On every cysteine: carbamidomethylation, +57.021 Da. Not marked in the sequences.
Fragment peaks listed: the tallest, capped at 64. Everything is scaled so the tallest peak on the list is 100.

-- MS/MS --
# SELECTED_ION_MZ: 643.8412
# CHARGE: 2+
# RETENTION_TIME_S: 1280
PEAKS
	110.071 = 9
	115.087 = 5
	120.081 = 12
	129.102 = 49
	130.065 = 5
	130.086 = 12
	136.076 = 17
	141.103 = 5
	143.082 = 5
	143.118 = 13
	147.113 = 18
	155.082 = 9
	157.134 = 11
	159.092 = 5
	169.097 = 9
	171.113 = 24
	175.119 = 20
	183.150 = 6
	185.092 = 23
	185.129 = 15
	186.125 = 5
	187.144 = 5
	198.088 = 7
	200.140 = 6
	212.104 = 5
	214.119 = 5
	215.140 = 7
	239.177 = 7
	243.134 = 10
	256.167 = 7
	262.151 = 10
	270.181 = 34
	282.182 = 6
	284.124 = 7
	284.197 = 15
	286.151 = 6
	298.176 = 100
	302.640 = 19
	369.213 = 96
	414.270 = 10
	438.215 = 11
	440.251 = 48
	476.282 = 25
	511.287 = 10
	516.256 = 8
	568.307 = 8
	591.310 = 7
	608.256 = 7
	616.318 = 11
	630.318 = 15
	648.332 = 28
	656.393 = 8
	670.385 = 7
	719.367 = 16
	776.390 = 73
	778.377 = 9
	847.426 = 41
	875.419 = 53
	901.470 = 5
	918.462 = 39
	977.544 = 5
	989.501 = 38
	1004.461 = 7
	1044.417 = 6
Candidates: {"(+42.01)-AAIAAAGAGDTLSR": "confident"}
Mods: acetylation on the N-terminus | Formula: C53H91N17O20 | Calculated mass: 1285.6626 Da | Backbone bonds with an ion: 11 of 13 | Measured neutral mass: 1285.668 Da | Order not fixed by the main ion series: A1-A2, T11-L12
Annotation:
int(AA-CO) 115.087
int(AA) 143.082
int(AI-CO) 157.134
y1 175.119
b2 185.092
int(AI) 185.129
int(TL-CO) 187.144
int(AAA) 214.119
int(TL) 215.140
int(AIA) 256.167
y2 262.151
a3 270.181
b3 298.176
b4 369.213
b5 440.251
y4 476.282
b6 511.287
b7 568.307
y5 591.310
y6-H2O 630.318
y6 648.332
y7 719.367
y8 776.390
y9 847.426
y10 918.462
y11 989.501

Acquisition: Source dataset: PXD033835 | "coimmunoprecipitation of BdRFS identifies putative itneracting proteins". Species: Brachypodium distachyon. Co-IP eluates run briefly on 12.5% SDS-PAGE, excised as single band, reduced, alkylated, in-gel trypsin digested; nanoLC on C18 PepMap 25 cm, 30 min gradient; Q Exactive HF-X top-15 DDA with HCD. The sample: material: leaf; health: healthy; extract: co-immunoprecipitation eluate, in-gel trypsin digest. Digestion of the proteins employed trypsin. Ions fragmented via HCD.